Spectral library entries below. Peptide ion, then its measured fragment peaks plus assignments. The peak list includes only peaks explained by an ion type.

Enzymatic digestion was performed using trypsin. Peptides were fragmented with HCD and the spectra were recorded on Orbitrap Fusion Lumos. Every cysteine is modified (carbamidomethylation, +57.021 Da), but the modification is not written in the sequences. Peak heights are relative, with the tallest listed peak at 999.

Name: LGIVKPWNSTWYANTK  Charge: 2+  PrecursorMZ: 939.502
m/z 129.103 intensidad 651 <y_1-18>
m/z 136.076 intensidad 213 <immonium Y>
m/z 147.113 intensidad 74 <y_1>
m/z 159.092 intensidad 118 <immonium W>
m/z 171.114 intensidad 76 <b_2>
m/z 248.161 intensidad 136 <y_2>
m/z 270.181 intensidad 69 <int. GIV>
m/z 284.197 intensidad 786 <b_3>
m/z 345.177 intensidad 61 <y_3-17>
m/z 355.271 intensidad 202 <a_4>
m/z 362.205 intensidad 151 <y_3>
m/z 383.266 intensidad 159 <b_4>
m/z 398.183 intensidad 83 <int. PWN>
m/z 433.242 intensidad 160 <y_4>
m/z 485.217 intensidad 57 <int. PWNS>
m/z 596.306 intensidad 200 <y_5>
m/z 684.329 intensidad 57 <y_11^2>
m/z 739.862 intensidad 66 <y_12-17^2>
m/z 748.371 intensidad 134 <y_12^2>
m/z 782.380 intensidad 158 <y_6>
m/z 883.432 intensidad 140 <y_7>
m/z 970.459 intensidad 85 <y_8>
m/z 1084.511 intensidad 114 <y_9>
m/z 1096.612 intensidad 55 <b_10>
m/z 1270.587 intensidad 86 <y_10>
m/z 1349.626 intensidad 129 <y_11-18>
m/z 1350.624 intensidad 154 <y_11-17>
m/z 1367.642 intensidad 999 <y_11>
m/z 1495.733 intensidad 143 <y_12>
Est. probability: 99%

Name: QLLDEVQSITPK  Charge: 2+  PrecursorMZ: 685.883
m/z 129.103 intensidad 771 <y_1-18>
m/z 147.113 intensidad 473 <y_1>
m/z 214.156 intensidad 955 <a_2>
m/z 242.151 intensidad 573 <b_2>
m/z 244.166 intensidad 999 <y_2>
m/z 345.215 intensidad 564 <y_3>
m/z 453.236 intensidad 347 <b_4-17>
m/z 545.336 intensidad 248 <y_5>
m/z 582.281 intensidad 244 <b_5-17>
m/z 673.397 intensidad 507 <y_6>
m/z 676.878 intensidad 640 <precursor-18^2>
m/z 677.385 intensidad 655 <precursor-18^2 M+1>
m/z 772.471 intensidad 345 <y_7>
m/z 901.497 intensidad 446 <y_8>
m/z 1016.532 intensidad 820 <y_9>
m/z 1112.580 intensidad 566 <y_10-17>
m/z 1129.611 intensidad 778 <y_10>
Est. probability: 99%

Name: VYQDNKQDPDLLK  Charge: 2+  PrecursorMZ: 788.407
m/z 129.103 intensidad 444 <y_1-18>
m/z 130.087 intensidad 179 <y_1-17>
m/z 136.076 intensidad 468 <immonium Y>
m/z 147.113 intensidad 534 <y_1>
m/z 235.145 intensidad 515 <a_2>
m/z 242.186 intensidad 104 <y_2-18>
m/z 260.197 intensidad 758 <y_2>
m/z 263.139 intensidad 186 <b_2>
m/z 326.172 intensidad 256 <int. PDL>
m/z 373.280 intensidad 175 <y_3>
m/z 585.362 intensidad 999 <y_5>
m/z 602.269 intensidad 91 <b_10^2>
m/z 648.830 intensidad 198 <y_11-17^2>
m/z 657.340 intensidad 91 <y_11^2>
m/z 700.386 intensidad 109 <y_6>
m/z 738.871 intensidad 158 <y_12^2>
m/z 779.889 intensidad 94 <precursor-17^2>
m/z 811.425 intensidad 146 <y_7-17>
m/z 828.446 intensidad 156 <y_7>
m/z 974.427 intensidad 118 <b_8-17>
m/z 991.453 intensidad 302 <b_8>
m/z 1070.594 intensidad 139 <y_9>
m/z 1185.612 intensidad 250 <y_10>
m/z 1203.527 intensidad 153 <b_10>
m/z 1296.641 intensidad 121 <y_11-17>
m/z 1313.677 intensidad 102 <y_11>
Est. probability: 99%